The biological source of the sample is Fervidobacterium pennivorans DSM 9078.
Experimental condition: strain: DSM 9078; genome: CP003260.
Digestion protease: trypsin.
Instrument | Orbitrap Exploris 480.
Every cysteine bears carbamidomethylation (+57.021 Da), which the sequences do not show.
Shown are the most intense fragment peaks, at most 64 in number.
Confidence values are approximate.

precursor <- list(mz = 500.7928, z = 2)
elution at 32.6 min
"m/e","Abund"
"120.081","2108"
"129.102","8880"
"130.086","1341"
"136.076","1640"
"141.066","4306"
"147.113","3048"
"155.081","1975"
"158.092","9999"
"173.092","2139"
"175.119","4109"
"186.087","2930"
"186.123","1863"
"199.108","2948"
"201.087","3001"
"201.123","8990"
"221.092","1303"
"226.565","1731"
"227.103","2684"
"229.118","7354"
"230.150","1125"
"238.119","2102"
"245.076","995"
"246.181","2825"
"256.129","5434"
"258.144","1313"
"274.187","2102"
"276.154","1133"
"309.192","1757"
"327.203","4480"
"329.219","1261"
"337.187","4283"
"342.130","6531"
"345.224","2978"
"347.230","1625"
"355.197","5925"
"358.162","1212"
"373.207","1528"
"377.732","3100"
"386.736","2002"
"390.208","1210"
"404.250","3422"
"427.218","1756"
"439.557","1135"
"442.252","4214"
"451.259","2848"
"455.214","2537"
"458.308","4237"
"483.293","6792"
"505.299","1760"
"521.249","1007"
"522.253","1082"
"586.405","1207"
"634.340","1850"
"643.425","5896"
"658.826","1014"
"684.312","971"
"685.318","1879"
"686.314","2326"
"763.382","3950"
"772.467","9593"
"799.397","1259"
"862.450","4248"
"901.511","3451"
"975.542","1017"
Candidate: VEEGKIAVR
Assignment confidence: 99%
Alternative assignments: n/a
Mods: none | Molecular formula: C43H77N13O14 | Monoisotopic mass: 999.5713 Da | Mass error: -0.2 ppm | Explained intensity: 41% | Precursor neutral mass: 999.571 Da | Cleavage: one end was not made by the enzyme | Residues whose order the peaks leave open: none
Ion assignments: y1-NH3 (158.092), y1 (175.119), internal GK (186.123), a2 (201.123), b2 (229.118), y2 (274.187), y3 (345.224), b7-H2O^2 (355.197), b3 (358.162), y7-H2O^2 (377.732), y7^2 (386.736), y8-H2O^2 (442.252), y8^2 (451.259), y4 (458.308), y5 (586.405), y6 (643.425), y7 (772.467), y8 (901.511)